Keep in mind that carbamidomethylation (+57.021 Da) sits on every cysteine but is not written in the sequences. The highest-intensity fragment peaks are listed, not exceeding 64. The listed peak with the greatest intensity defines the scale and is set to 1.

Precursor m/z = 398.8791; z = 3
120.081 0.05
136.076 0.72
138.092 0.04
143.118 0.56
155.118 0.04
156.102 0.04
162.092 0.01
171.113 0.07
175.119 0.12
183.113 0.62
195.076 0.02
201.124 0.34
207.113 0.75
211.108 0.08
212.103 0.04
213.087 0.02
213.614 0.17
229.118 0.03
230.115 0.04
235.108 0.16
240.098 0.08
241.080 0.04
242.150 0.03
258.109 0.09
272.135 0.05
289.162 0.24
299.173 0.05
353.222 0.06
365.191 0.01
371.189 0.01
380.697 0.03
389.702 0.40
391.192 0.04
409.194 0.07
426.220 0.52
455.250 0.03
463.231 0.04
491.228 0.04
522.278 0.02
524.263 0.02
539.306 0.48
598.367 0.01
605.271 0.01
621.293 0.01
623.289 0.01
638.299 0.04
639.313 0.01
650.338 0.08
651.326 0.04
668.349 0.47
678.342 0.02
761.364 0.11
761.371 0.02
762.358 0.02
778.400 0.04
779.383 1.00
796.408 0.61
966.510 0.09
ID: EVGIQEIHNR
Chance of being right: 99%
Next best: none close
Modified residues: none | Elemental formula: C50H83N17O17 | Precursor mass error: +0.2 ppm | Bond coverage: 8 of 9 | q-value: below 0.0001
Annotated peaks:
m/z 175.119: y1
m/z 289.162: y2
m/z 426.220: y3
m/z 213.614: y3 2+
m/z 539.306: y4
m/z 668.349: y5
m/z 796.408: y6
m/z 455.250: y7 2+
m/z 966.510: y8
m/z 229.118: b2
m/z 272.135: y2-NH3
m/z 409.194: y3-NH3
m/z 522.278: y4-NH3
m/z 650.338: y5-H2O
m/z 651.326: y5-NH3
m/z 778.400: y6-H2O
m/z 779.383: y6-NH3
m/z 389.702: y6-H2O 2+
m/z 211.108: b2-H2O
m/z 201.124: a2
m/z 143.118: int. GI-CO
m/z 171.113: int. GI
m/z 230.115: int. QE-CO
m/z 240.098: int. QE-H2O
m/z 242.150: int. IQ
m/z 258.109: int. QE
m/z 299.173: int. GIQ
m/z 365.191: int. IHN

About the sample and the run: Organisms in this study: Spodoptera frugiperda and Trichoplusia ni. Conditions of this sample: strain: High Five; material: cells; extract: tryptic peptides, high pH reversed-phase prefractionated; method: MaxQuant Andromeda peak list, HCD FTMS. Proteins were digested with trypsin. The peak lists were processed by MaxQuant, which moves fragments of known charge to their 1+ m/z.